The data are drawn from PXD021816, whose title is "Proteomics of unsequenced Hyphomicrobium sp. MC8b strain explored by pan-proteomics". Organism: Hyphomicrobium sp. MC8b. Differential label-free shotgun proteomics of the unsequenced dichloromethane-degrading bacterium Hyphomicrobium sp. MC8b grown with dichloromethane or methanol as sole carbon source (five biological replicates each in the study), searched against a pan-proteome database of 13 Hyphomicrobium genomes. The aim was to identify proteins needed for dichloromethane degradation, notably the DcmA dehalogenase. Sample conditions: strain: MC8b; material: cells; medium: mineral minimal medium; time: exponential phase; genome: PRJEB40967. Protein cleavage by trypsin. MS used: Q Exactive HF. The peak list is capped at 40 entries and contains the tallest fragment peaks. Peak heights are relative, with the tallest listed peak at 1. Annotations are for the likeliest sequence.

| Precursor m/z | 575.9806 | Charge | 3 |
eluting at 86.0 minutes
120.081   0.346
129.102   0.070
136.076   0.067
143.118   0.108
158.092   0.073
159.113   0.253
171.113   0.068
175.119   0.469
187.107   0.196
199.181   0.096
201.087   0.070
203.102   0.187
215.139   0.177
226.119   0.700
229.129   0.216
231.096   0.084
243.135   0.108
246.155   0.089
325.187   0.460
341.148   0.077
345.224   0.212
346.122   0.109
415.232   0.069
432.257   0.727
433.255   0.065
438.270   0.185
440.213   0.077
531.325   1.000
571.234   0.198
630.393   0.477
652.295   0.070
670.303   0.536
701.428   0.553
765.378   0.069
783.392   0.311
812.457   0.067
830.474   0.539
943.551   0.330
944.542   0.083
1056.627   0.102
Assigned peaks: 143.118 internal AV-CO, 158.092 y1-NH3, 159.113 internal VS-CO, 171.113 internal AV, 175.119 y1, 187.107 internal VS, 201.087 internal EA, 203.102 a2, 215.139 internal LE-CO, 226.119 internal PQ, 229.129 y2-NH3, 231.096 b2, 243.135 internal LE, 246.155 y2, 325.187 internal PQV, 341.148 internal DPQ, 345.224 y3, 346.122 b3, 415.232 y4-NH3, 432.257 y4, 438.270 internal PQVL, 440.213 internal DPQV, 531.325 y5, 571.234 b5, 630.393 y6, 652.295 b6-H2O, 670.303 b6, 701.428 y7, 765.378 b7-H2O, 783.392 b7, 812.457 y8-H2O, 830.474 y8, 943.551 y9, 1056.627 y10
First choice: TEDPQVLLEAVVSVAR
Posterior probability: 0.90
Modifications: none | Formula: C75H128N20O26 | Cleavages seen: 13 of 15 | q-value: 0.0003 | Observed mass: 1724.920 Da